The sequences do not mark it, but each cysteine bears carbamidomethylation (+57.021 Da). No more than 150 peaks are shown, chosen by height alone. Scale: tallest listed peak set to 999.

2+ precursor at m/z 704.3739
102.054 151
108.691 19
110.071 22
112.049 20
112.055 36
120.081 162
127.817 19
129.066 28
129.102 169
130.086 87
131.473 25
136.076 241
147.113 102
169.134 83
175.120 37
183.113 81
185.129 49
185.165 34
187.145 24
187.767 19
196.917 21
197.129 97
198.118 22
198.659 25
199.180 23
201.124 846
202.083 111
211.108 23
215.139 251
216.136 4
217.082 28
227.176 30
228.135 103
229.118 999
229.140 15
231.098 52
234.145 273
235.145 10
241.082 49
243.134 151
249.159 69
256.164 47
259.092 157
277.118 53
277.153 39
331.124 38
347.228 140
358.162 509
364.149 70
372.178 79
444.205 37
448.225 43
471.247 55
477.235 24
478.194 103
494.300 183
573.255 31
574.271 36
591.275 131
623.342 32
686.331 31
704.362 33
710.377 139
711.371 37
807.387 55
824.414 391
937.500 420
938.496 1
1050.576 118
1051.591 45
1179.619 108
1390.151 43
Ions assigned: 147.113 y1, 234.145 y2, 347.228 y3, 494.300 y4, 623.342 y5, 710.377 y6, 824.414 y7, 937.500 y8, 1050.576 y9, 1179.619 y10, 229.118 b2, 358.162 b3, 471.247 b4, 129.102 y1-H2O, 130.086 y1-NH3, 216.136 y2-H2O, 807.387 y7-NH3, 211.108 b2-H2O, 201.124 a2, 199.180 II-CO internal, 202.083 NS internal, 215.139 EI-CO internal, 217.082 SE internal, 227.176 II internal, 228.135 IN internal, 231.098 EE-CO internal, 241.082 EE-H2O internal, 243.134 EI internal, 259.092 EE internal, 277.118 EF internal, 331.124 NSE internal, 364.149 SEF internal, 372.178 EEI internal, 477.235 SEFL internal, 478.194 NSEF internal, 102.054 Imm-E, 120.081 Imm-F, 229.140 IN internal isotope, 938.496 y8 isotope
Peptide: VEEIINSEFLSK
Match confidence: 99%
Not ruled out: none found
Chemical formula: C63H102N14O22
Monoisotopic mass: 1406.7293 Da
Precursor error: +2.8 ppm
Intensity explained: 80%
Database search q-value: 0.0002
Source protein: Uncharacterized protein (TPE_2138, S5ZPS6)
Residues: 34-45

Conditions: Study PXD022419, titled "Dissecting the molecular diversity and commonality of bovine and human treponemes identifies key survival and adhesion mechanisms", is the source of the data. Sample details: organism: Treponema pedis; material: cell pellet. For digestion, trypsin was used. What were the spectra measured on? Q Exactive.